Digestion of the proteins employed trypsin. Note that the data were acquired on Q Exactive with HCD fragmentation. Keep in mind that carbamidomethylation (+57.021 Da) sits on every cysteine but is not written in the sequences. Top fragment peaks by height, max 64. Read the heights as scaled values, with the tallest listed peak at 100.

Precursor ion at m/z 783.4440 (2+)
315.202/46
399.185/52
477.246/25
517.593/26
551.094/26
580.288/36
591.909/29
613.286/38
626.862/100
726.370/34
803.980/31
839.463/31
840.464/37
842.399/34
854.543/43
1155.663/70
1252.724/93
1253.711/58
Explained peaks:
y(3) 315.202
b(6) 613.286
y(12)++ 626.862
y(8) 854.543
y(11) 1155.663
y(12) 1252.724
Top hit: VDVPSDVDVILVAPK
Estimated confidence: 0.90
Modified residues: none | Calculated mass: 1564.8712 Da | Error: +1.4 ppm | Intensity explained: 48% | Cleavages seen: 5 of 14 | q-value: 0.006 | Precursor neutral mass: 1564.873 Da | Order taken from the database: V1-V3, S5-D6, D8-V12, A13-K15